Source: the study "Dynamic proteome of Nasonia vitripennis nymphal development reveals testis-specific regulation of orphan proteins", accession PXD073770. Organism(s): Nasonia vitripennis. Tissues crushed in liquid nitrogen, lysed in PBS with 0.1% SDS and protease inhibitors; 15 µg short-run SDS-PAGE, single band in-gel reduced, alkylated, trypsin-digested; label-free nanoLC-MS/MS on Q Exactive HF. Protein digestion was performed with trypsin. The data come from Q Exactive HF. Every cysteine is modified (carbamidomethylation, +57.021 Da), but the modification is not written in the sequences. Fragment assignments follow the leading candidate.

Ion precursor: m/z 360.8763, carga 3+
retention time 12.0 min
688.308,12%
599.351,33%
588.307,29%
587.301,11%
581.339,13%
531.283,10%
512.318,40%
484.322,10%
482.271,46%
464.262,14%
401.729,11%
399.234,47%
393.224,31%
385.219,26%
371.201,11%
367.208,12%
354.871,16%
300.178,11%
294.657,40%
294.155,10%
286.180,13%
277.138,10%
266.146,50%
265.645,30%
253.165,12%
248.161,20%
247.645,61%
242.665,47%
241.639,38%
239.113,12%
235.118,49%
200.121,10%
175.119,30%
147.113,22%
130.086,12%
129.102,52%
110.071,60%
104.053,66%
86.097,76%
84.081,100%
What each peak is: y_1 at 147.11; y_2 at 248.16; y_3 at 385.22; y_4 at 482.27; y_4 2+ at 241.64; b_3 at 399.23; b_3 2+ at 200.12; b_4 at 512.32; b_5 at 599.35; b_5 2+ at 300.18; y_1-H2O at 129.10; y_1-NH3 at 130.09; y_3-H2O at 367.21; y_4-H2O at 464.26; b_2-NH3 at 253.17; b_5-H2O at 581.34; a_4 at 484.32; p-H2O 3+ at 354.87; internal PH at 235.12; internal HT at 239.11; imm K-NH3 at 84.08; imm L/I at 86.10; imm H at 110.07
Possible identities:
1) LRELSPHTK (prob. 0.99)
Chemical formula: C47H81N15O14; Calculated mass: 1079.6087 Da; Share of listed intensity explained: 61%; Cleavages seen: 6 of 8; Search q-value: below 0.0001; Protein: Cystathionine beta-synthase (100115316, A0A7M7GAW2); Protein positions: 229-237; Neutral mass: 1079.607 Da